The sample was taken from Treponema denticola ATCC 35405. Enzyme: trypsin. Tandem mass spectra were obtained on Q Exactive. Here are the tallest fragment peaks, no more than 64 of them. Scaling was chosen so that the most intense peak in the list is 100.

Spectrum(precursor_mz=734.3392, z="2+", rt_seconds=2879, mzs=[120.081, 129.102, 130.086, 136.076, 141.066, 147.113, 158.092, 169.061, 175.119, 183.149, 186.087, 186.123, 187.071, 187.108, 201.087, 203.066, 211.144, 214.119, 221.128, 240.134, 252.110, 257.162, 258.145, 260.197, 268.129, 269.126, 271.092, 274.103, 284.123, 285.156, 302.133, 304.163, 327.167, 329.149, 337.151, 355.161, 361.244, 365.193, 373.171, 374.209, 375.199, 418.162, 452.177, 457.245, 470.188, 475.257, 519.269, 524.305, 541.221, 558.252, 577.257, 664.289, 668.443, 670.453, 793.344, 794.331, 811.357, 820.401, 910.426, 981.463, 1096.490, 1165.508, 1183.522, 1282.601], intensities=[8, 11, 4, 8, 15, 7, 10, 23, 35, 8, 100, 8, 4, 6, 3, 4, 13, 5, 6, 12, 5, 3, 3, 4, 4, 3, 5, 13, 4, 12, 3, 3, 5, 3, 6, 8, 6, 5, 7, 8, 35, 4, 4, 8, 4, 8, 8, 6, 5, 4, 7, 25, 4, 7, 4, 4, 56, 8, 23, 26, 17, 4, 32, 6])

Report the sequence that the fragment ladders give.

A neutral mass of 1466.664 Da follows from the precursor at m/z 734.3392 with charge 2+.

y ladder from the C-terminus, baseline water + proton = 19.018:
y1 175.119: +156.101 = R
y2 304.163: +129.044 = E
y3 375.199: +71.036 = A
y5 577.257: +202.058 = a gap that could be A + M, or D + S
y6 664.289: +87.032 = S
y7 811.357: +147.068 = F
y8 910.426: +99.069 = V
y9 981.463: +71.037 = A
y10 1096.490: +115.027 = D
y11 1183.522: +87.032 = S
y12 1282.601: +99.079 = V
Last y -> MH+ (whole peptide): 185.07 = a gap that could be A + N, or G + Q

In the b series, reading runs from the N-terminus and begins at a proton (1.007):
b2 186.087: +185.080 = a gap that could be A + N, or G + Q
b3 285.156: +99.069 = V
b? 558.252: +273.096 = a gap that could be C(+57.02) + L/I, or S + W

These singly charged ions give only part of the sequence: [185.080 Da]VSDAVFS[202.058 Da]AER.

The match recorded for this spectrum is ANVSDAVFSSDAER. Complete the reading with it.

185.080 Da is AN, whose residues add up to 185.080.
202.058 Da is SD, whose residues add up to 202.059.
Whole peptide: calculated 1466.664 Da, measured 1466.664.

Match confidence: firm, 99%
Ions assigned:
  175.119 y1 +R
  304.163 y2 +E
  375.199 y3 +A
  577.257 y5 +SD
  664.289 y6 +S
  811.357 y7 +F
  910.426 y8 +V
  981.463 y9 +A
  1096.490 y10 +D
  1183.522 y11 +S
  1282.601 y12 +V
  186.087 b2 +AN
  285.156 b3 +V
  558.252 b6 +SDA
  793.344 y7-H2O
  794.331 y7-NH3
  1165.508 y11-H2O
  169.061 b2-NH3
  268.129 b3-NH3
  355.161 b4-NH3
  470.188 b5-NH3
  541.221 b6-NH3
  158.092 a2
  257.162 a3
  186.123 int NV-CO
  187.071 int DA
  187.108 int VS
  201.087 int AE
  203.066 int SD
  214.119 int NV
  274.103 int SDA
  284.123 int VSD-H2O
  302.133 int VSD
  373.171 int VSDA
  120.081 Imm-F